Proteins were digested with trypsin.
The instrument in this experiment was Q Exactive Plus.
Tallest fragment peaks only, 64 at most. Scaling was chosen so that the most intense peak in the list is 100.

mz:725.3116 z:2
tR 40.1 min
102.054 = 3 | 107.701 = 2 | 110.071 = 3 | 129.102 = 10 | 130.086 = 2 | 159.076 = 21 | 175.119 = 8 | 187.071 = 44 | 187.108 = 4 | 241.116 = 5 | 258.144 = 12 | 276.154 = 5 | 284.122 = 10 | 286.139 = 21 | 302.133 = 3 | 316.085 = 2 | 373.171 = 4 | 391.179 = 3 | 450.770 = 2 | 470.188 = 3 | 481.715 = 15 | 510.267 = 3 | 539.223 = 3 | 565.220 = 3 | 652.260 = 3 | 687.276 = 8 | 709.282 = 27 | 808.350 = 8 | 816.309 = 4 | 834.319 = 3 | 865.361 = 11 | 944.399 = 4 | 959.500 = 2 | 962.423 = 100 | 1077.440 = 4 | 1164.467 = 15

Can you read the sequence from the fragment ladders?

The precursor, m/z 725.3116 with charge state 2+, has neutral mass 1448.609 Da.

Stepping through the y ions from the C-terminus, beginning from water plus a proton (19.018):
y2 276.154: +257.136 = a gap consistent with A + W, or E + K, or R + T
y3 391.179: +115.025 = D
y 565.220: +174.041 = unidentified residues
y 652.260: +87.040 = S
y 709.282: +57.022 = G
y 808.350: +99.068 = V
y 865.361: +57.011 = G
y 962.423: +97.062 = P
y 1077.440: +115.017 = D
y 1164.467: +87.027 = S
Gap from the last y ion to MH+: 285.15 = a gap consistent with E + R, or V + W

Starting from a proton (1.007), the b series reads from the N-terminus:
b 187.071: +186.064 = a gap consistent with W, or A + D, or E + G
b 286.139: +99.068 = V
b 373.171: +87.032 = S

So far the sequence reads (186.064 Da)VSDPGVGS(174.041 Da)D(257.136 Da), with masses in place of the unread parts.

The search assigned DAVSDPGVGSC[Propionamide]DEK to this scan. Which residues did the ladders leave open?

The gap of 186.064 is DA, calculated 186.064.
The gap of 174.041 is C[Propionamide], calculated 174.046.
The gap of 257.136 is EK, calculated 257.138.
Peptide mass: 1448.609 Da (calculated).

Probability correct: 90%
Peak annotations: 276.154 y2 | 391.179 y3 | 565.220 y4 | 652.260 y5 | 709.282 y6 | 808.350 y7 | 865.361 y8 | 962.423 y9 | 481.715 y9^2 | 1077.440 y10 | 539.223 y10^2 | 1164.467 y11 | 187.071 b2 | 286.139 b3 | 373.171 b4 | 129.102 y1-H2O | 130.086 y1-NH3 | 944.399 y9-H2O | 470.188 b5-H2O | 159.076 a2 | 258.144 a3 | 187.108 int. VS | 284.122 int. VSD-H2O | 302.133 int. VSD | 102.054 imm. E